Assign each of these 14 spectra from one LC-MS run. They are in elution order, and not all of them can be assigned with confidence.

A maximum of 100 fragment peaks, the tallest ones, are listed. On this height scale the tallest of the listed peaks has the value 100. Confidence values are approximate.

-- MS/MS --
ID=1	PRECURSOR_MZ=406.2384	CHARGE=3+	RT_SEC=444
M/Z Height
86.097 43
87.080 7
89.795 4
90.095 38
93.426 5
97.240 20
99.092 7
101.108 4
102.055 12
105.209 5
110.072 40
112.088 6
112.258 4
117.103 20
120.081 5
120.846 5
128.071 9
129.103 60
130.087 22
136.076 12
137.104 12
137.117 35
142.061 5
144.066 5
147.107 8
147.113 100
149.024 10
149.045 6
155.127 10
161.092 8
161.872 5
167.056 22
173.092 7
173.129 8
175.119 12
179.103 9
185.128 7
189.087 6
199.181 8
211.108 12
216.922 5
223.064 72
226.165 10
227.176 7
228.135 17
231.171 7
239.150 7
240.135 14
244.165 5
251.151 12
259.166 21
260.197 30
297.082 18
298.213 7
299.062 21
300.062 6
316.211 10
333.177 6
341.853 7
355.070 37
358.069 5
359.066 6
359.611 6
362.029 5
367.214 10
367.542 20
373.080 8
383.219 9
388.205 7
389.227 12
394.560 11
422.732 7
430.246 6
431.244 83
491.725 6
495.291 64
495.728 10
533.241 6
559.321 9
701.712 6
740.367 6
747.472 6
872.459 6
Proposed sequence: no confident match

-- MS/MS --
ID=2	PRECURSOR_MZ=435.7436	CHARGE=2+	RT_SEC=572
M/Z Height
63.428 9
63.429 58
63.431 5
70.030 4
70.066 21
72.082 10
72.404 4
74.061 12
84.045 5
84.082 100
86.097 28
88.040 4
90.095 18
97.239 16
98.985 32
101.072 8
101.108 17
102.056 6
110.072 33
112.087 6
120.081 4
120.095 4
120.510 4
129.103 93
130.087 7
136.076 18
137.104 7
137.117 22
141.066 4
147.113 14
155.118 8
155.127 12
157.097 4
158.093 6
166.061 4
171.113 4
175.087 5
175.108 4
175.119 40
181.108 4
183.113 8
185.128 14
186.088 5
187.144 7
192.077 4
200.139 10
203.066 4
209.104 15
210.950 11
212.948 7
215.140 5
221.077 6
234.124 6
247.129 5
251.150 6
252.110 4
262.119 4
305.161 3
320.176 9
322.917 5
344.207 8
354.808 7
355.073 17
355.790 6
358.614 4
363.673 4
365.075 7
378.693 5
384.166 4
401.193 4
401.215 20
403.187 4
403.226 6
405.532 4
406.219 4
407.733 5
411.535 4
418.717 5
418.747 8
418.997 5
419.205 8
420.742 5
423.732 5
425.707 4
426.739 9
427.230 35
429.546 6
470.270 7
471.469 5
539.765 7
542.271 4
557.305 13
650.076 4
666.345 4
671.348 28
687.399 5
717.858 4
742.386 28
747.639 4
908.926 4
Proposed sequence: KANGVPER [favoured, 80%]
Annotated peaks: 70.066 -> imm P, 72.082 -> imm V, 84.045 -> imm E-H2O, 84.082 -> imm K-NH3, 101.108 -> a1+, 102.056 -> imm E, 112.087 -> imm R-NH3, 158.093 -> y1-NH3+, 175.119 -> y1+, 183.113 -> b2-NH3+, 200.139 -> b2+, 401.215 -> y3+, 426.739 -> precursor-H2O++, 427.230 -> precursor-NH3++, 470.270 -> b5+, 557.305 -> y5+, 671.348 -> y6+, 742.386 -> y7+

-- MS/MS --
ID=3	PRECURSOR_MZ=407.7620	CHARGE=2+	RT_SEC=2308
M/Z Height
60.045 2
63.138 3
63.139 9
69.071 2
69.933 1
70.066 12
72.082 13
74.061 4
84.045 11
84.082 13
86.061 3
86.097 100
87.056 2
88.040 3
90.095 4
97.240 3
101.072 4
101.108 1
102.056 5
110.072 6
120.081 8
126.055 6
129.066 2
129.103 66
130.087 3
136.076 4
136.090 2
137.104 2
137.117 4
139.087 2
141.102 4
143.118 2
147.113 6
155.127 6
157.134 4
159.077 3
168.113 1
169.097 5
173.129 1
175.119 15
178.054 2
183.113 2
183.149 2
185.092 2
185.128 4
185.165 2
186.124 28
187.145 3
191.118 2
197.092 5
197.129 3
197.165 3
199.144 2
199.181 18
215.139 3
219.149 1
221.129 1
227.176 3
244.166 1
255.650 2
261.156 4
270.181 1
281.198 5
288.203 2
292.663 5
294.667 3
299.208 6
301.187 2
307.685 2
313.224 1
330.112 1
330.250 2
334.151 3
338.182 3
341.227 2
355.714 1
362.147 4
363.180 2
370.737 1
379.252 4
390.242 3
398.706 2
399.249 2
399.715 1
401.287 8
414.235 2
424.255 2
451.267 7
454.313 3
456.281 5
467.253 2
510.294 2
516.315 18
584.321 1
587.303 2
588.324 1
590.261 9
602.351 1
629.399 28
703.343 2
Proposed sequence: GKLDIIR [probable, 90%]
Share of listed intensity explained: 42%
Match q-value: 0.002
Annotated peaks: 84.082 -> imm K-NH3, 86.097 -> imm L/I, 88.040 -> imm D, 101.108 -> imm K, 168.113 -> b2-H2O+, 169.097 -> b2-NH3+, 175.119 -> y1+, 186.124 -> b2+, 255.650 -> b5-NH3++, 281.198 -> b3-H2O+, 288.203 -> y2+, 299.208 -> b3+, 370.737 -> y6-NH3++, 379.252 -> y6++, 399.249 -> precursor-NH3++, 401.287 -> y3+, 414.235 -> b4+, 510.294 -> b5-NH3+, 516.315 -> y4+, 629.399 -> y5+

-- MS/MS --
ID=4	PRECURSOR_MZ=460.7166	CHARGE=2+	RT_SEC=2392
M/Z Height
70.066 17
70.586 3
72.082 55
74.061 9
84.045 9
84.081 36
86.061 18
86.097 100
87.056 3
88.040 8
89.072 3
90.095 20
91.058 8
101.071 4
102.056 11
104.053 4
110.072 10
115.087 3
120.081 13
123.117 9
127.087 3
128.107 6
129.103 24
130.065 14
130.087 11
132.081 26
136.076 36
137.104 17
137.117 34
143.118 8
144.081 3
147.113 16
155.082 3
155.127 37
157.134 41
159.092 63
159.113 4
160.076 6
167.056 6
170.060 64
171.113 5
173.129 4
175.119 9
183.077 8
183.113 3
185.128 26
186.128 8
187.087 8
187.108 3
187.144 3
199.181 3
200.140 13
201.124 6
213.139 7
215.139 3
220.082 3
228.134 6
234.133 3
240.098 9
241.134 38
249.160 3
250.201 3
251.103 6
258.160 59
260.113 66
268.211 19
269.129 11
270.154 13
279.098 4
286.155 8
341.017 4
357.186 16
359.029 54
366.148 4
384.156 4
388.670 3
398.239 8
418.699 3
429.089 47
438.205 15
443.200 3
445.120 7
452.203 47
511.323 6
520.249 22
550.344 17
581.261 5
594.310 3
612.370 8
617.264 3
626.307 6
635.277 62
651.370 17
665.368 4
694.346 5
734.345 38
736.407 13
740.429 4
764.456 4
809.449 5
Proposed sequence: unidentified

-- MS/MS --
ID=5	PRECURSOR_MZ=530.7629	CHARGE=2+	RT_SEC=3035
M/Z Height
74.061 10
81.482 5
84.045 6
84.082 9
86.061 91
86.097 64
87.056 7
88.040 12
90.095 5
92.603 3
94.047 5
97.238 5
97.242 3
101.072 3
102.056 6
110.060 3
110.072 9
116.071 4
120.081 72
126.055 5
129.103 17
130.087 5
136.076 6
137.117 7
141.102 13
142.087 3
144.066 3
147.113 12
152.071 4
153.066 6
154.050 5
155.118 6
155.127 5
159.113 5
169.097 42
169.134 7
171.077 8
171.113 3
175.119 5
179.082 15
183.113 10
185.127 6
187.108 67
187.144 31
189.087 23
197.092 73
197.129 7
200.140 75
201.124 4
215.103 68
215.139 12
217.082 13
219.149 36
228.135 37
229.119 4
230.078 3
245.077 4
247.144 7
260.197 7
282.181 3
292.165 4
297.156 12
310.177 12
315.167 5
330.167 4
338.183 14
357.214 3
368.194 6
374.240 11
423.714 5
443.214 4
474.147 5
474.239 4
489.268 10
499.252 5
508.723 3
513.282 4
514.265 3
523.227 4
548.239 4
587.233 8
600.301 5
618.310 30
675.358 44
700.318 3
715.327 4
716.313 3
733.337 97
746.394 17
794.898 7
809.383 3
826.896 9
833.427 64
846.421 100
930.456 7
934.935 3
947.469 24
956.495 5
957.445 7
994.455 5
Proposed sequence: DVVEDENLK [favoured, 65%]
Annotated peaks: 84.045 -> imm E-H2O, 84.082 -> imm K-NH3, 86.097 -> imm L/I, 87.056 -> imm N, 88.040 -> a1+, 102.056 -> imm E, 129.103 -> y1-H2O+, 130.087 -> y1-NH3+, 147.113 -> y1+, 187.108 -> a2+, 197.092 -> b2-H2O+, 215.103 -> b2+, 260.197 -> y2+, 357.214 -> y3-NH3+, 374.240 -> y3+, 423.714 -> y7++, 443.214 -> b4+, 600.301 -> y5-H2O+, 618.310 -> y5+, 846.421 -> y7+
Probable second peptide in the scan: NLSAPQQFR, charge 2, m/z 530.78; its peaks: 175.119 -> y1+, 228.135 -> b2+, 315.167 -> b3+, 675.358 -> y5+, 746.394 -> y6+, 833.427 -> y7+

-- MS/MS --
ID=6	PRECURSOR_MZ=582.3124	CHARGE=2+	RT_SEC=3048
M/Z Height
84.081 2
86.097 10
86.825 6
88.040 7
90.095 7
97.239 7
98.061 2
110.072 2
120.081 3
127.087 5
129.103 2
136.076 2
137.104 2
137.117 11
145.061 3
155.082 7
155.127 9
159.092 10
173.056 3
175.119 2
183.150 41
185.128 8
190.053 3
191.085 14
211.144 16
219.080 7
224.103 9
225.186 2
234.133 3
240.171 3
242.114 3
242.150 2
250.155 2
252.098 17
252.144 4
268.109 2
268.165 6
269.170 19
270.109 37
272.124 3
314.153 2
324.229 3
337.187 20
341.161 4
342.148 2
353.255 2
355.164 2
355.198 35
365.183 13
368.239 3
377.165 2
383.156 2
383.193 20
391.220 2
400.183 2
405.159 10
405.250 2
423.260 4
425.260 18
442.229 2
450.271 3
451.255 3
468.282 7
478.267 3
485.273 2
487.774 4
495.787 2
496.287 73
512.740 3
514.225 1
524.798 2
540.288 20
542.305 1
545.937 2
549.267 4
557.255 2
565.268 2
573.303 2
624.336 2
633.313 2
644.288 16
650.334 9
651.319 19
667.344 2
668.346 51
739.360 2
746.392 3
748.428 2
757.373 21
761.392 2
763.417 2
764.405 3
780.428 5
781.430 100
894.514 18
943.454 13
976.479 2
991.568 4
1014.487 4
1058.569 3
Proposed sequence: unidentified

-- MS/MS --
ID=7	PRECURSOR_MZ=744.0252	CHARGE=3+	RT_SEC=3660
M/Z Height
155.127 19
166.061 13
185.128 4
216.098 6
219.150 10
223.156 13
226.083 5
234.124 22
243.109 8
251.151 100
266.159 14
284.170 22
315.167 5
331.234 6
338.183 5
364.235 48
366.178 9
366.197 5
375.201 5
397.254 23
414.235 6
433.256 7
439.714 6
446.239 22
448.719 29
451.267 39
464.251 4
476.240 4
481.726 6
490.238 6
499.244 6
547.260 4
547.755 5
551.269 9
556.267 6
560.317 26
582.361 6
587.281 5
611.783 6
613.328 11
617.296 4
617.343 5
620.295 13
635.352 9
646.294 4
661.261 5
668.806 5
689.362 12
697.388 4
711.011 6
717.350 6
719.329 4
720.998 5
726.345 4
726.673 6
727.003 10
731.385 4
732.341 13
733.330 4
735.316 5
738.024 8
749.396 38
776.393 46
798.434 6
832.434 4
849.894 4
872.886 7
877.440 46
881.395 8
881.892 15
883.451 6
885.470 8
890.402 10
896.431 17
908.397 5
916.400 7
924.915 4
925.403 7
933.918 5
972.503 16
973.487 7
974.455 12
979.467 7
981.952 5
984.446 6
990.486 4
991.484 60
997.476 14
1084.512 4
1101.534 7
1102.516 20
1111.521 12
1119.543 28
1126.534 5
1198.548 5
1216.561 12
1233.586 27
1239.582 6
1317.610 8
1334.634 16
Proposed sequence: not identified

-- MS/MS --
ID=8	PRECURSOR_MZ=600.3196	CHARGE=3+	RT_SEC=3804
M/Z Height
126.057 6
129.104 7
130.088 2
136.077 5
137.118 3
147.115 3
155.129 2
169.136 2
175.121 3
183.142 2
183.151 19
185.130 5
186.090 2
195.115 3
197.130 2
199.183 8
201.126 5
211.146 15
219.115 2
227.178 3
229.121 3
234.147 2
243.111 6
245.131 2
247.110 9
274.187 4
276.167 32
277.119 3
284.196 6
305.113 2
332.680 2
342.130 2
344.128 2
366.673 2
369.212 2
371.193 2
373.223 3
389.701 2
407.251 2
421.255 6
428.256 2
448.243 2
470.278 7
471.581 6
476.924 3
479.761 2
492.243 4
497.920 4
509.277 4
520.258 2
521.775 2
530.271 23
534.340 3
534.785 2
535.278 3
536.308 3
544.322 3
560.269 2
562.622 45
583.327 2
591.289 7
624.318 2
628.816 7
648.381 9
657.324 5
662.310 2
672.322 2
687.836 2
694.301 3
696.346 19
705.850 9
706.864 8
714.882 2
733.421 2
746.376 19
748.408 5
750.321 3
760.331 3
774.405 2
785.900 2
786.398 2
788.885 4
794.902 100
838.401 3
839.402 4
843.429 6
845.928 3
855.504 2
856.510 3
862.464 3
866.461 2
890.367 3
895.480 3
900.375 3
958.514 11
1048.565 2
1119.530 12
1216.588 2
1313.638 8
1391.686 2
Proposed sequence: IPPPFKPQVTSDTDTR [probable, 95%]
Share of listed intensity explained: 50%
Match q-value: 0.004
Annotated peaks: 175.121 -> y1+, 183.151 -> a2+, 211.146 -> b2+, 276.167 -> y2+, 373.223 -> int(PFK), 470.278 -> int(PPFK), 492.243 -> y4+, 497.920 -> y13+++, 530.271 -> y14+++, 544.322 -> b10-H2O++, 560.269 -> y10++, 562.622 -> y15+++, 624.318 -> y11++, 694.301 -> y6+, 746.376 -> y13++, 785.900 -> y14-H2O++, 786.398 -> y14-H2O++ M+1, 794.902 -> y14++, 843.429 -> y15++, 1119.530 -> y10+

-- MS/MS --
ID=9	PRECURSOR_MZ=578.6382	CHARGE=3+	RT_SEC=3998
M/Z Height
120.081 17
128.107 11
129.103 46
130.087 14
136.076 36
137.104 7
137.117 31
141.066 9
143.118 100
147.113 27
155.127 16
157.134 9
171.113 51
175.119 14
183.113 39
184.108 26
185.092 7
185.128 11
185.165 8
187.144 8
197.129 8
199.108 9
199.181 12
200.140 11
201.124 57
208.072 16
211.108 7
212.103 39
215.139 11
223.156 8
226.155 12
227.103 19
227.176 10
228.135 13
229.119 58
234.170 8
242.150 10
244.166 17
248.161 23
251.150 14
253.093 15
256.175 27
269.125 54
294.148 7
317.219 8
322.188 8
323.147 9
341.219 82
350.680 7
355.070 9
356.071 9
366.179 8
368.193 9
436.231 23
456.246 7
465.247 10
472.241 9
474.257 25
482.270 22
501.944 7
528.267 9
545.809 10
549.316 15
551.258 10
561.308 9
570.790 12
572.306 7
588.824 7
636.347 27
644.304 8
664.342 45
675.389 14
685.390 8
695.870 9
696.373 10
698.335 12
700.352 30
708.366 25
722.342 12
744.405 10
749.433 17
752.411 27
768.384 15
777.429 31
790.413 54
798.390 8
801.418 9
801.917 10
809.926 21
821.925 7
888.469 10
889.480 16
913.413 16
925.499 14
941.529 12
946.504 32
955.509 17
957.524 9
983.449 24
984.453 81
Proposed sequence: no confident match

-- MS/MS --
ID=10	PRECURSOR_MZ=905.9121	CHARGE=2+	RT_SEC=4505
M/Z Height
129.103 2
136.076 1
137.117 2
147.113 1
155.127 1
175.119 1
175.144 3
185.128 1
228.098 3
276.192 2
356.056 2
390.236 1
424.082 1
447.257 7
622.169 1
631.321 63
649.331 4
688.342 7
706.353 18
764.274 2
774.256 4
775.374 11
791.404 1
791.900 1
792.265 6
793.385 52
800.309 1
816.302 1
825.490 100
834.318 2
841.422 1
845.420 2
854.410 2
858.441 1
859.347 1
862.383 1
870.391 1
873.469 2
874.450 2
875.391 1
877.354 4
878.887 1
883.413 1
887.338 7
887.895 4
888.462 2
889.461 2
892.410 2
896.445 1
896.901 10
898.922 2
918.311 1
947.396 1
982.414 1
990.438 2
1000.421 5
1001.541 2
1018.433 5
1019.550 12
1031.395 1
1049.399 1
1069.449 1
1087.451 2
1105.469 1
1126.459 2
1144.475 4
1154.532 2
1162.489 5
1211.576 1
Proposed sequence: no peptide assigned

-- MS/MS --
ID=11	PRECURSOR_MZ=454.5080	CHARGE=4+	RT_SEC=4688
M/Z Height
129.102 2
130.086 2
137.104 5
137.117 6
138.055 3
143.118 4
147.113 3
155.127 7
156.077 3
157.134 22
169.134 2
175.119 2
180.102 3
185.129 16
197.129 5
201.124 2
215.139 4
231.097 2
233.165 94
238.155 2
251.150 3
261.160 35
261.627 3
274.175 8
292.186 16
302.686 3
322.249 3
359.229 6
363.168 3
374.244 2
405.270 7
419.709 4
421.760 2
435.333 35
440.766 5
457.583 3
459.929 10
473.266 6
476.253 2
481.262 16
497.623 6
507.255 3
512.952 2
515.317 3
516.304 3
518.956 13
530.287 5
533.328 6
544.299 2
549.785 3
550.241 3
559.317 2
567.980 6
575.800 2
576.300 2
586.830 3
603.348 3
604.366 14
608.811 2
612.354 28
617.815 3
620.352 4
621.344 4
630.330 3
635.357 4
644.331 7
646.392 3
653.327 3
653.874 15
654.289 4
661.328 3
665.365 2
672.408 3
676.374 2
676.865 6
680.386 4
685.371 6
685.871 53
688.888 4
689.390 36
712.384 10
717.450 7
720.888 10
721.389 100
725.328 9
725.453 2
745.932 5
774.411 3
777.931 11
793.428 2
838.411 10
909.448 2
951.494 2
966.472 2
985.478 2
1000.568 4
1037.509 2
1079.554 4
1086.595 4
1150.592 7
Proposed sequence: no reliable match

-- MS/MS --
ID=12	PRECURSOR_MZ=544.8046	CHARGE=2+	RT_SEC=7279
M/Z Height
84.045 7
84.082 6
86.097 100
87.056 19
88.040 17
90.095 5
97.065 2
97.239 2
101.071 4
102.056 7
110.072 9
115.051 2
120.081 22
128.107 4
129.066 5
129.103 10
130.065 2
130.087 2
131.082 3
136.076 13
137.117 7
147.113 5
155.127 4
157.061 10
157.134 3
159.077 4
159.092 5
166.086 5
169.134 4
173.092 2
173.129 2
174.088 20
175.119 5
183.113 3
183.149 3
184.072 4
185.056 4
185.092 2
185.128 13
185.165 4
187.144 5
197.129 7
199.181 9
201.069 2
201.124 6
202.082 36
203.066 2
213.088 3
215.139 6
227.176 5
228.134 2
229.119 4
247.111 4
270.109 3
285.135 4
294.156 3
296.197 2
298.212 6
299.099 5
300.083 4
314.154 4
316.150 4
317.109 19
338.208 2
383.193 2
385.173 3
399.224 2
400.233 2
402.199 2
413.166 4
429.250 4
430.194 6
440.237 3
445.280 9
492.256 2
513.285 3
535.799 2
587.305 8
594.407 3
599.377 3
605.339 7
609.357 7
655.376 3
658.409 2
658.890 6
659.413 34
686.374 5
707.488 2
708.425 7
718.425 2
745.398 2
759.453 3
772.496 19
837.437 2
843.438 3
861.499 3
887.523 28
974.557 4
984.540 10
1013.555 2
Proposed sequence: no reliable match

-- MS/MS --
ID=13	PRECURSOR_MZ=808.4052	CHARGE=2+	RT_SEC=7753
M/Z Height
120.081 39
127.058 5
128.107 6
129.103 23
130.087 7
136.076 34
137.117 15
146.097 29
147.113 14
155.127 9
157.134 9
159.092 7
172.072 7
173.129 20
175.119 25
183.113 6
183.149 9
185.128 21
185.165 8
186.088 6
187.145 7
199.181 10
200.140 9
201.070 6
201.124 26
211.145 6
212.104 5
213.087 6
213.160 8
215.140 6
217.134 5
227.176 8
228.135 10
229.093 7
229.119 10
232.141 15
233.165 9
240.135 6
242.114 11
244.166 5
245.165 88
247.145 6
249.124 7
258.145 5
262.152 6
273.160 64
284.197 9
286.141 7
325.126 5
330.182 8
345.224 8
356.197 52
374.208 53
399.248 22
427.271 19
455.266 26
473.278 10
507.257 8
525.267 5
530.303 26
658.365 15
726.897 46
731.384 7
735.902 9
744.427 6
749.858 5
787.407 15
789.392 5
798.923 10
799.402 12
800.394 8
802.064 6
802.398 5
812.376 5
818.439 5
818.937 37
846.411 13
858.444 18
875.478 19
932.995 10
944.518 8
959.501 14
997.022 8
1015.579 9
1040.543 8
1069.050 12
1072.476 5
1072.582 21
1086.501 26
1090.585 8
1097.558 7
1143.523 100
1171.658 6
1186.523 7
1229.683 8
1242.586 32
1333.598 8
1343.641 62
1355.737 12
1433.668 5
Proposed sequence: unidentified

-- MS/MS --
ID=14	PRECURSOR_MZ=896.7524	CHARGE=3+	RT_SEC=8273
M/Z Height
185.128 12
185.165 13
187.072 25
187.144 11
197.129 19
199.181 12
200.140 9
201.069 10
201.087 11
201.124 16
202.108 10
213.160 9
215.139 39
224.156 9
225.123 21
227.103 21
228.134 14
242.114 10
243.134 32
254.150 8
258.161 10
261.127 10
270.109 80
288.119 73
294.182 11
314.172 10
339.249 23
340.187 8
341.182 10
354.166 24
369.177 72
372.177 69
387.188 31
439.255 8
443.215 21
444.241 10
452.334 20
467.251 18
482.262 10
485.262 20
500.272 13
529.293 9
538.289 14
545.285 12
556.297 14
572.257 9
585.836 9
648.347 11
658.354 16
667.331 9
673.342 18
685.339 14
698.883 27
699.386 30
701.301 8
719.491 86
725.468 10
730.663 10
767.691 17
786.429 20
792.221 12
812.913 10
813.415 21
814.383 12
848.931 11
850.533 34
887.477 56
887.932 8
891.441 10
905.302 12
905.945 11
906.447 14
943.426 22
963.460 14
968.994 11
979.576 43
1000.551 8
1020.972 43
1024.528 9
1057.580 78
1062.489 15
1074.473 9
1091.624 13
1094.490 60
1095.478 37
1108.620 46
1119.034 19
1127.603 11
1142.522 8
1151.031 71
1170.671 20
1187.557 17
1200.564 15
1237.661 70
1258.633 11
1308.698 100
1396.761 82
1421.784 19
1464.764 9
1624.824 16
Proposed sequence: no peptide assigned

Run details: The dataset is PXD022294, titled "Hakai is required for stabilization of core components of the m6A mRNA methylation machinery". The biological source of the sample is Drosophila melanogaster. Experimental condition: strain: S2R+; material: cells; silac mix: Hakai knockdown (heavy) vs lacZ control knockdown (light), forward. The protease here was trypsin. These are HCD spectra acquired on Q Exactive Plus.